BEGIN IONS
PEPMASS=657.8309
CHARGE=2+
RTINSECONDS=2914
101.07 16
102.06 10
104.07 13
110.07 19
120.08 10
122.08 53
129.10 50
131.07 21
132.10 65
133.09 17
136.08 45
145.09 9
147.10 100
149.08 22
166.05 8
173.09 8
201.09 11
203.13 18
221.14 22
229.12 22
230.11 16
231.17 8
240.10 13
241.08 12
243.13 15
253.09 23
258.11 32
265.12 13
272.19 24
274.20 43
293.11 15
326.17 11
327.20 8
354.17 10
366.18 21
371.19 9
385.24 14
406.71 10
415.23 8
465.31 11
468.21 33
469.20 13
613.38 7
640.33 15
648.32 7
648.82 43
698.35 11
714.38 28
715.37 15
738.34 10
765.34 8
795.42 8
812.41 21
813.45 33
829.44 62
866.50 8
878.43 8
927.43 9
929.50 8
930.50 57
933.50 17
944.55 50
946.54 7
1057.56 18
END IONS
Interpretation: QEIDPTKENQL (confidence 99%)
Mods: none | Mass error: +0.7 ppm | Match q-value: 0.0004 | Protein: Transmembrane 9 superfamily member 4 (TM9SF4, Q92544) | Observed mass: 1313.647 Da | Residues the ladder does not order: Q1-E2, P5-K7, E8-Q10
Marked peaks:
  132.10 y_1
  829.44 y_7
  415.23 y_7++
  1057.56 y_9
  258.11 b_2
  371.19 b_3
  812.41 b_7
  406.71 b_7++
  243.13 y_2-NH3
  714.38 y_6-H2O
  927.43 y_8-NH3
  240.10 b_2-H2O
  241.08 b_2-NH3
  354.17 b_3-NH3
  468.21 b_4-H2O
  469.20 b_4-NH3
  101.07 a_1
  230.11 a_2
  648.82 prec-H2O++
  326.17 internal IDP
  327.20 internal PTK
  698.35 internal PTKENQ
  102.06 immonium E

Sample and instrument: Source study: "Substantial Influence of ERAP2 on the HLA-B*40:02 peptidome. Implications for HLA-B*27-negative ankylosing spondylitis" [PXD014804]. The sample under study is from Homo sapiens. The sample: strain: HMy2.C1R transfected with HLA-B*40:02; material: B lymphoblastoid cells; extract: HLA class I-bound peptides (W6/32 immunoaffinity, acid elution). Enzyme: none (no digestion step). The peptide ions were fragmented by HCD; the mass spectrometer was Q Exactive.